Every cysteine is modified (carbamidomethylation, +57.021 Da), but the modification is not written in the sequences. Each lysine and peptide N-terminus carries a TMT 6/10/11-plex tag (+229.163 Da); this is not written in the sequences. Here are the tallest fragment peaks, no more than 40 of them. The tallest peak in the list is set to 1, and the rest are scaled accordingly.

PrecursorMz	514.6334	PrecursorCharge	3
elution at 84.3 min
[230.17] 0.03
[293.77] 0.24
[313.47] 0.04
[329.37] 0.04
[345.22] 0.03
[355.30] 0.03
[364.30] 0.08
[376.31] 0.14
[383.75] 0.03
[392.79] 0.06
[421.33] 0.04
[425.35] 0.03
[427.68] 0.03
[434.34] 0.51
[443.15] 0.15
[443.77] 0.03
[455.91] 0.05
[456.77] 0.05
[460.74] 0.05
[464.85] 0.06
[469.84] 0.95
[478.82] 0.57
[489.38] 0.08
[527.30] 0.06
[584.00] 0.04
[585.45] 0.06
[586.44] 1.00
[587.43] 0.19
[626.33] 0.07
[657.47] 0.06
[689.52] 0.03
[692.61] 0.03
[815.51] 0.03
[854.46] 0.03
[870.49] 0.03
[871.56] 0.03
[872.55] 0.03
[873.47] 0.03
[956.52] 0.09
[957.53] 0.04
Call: CHVTGTAPIK
Reliability: 0.99
PTMs: only the fixed ones
Elemental formula: C62[13C]8H118N16[15N]2O18S
Mass error: -1.1 ppm
Intensity explained: 85%
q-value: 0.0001
From protein: Titin (Ttn, A2ASS6)
Organism: Mus musculus
Order not fixed by the main ion series: C1-V3
Marked peaks:
[230.17] 0.03 = unassigned
[293.77] 0.24 = y3^2+
[313.47] 0.04 = unassigned
[329.37] 0.04 = y4^2+
[345.22] 0.03 = unassigned
[355.30] 0.03 = unassigned
[364.30] 0.08 = b4^2+
[376.31] 0.14 = y1
[383.75] 0.03 = b5-H2O^2+
[392.79] 0.06 = b5^2+
[421.33] 0.04 = unassigned
[425.35] 0.03 = unassigned
[427.68] 0.03 = unassigned
[434.34] 0.51 = b6-H2O^2+
[443.15] 0.15 = b6^2+
[443.77] 0.03 = unassigned
[455.91] 0.05 = unassigned
[456.77] 0.05 = unassigned
[460.74] 0.05 = unassigned
[464.85] 0.06 = unassigned
[469.84] 0.95 = b7-H2O^2+
[478.82] 0.57 = b7^2+
[489.38] 0.08 = y2
[527.30] 0.06 = unassigned
[584.00] 0.04 = b9^2+
[585.45] 0.06 = unassigned
[586.44] 1.00 = y3
[587.43] 0.19 = y3 13C
[626.33] 0.07 = b3
[657.47] 0.06 = y4
[689.52] 0.03 = unassigned
[692.61] 0.03 = unassigned
[815.51] 0.03 = y6
[854.46] 0.03 = unassigned
[870.49] 0.03 = unassigned
[871.56] 0.03 = unassigned
[872.55] 0.03 = unassigned
[873.47] 0.03 = unassigned
[956.52] 0.09 = b7
[957.53] 0.04 = b7 13C

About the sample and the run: The sample derives from Mus musculus. Recorded for this sample: strain: C57BL/6 background; material: tibialis anterior muscle; health: mixed: healthy and Duchenne muscular dystrophy models; time: 80 weeks of age; multiplexed genotypes: wild type, mdx, mdx52 (3 mice each). Cleavage enzyme: trypsin. Acquired on Q Exactive with CID. Fragments were measured at unit resolution, so match them within 0.5 m/z.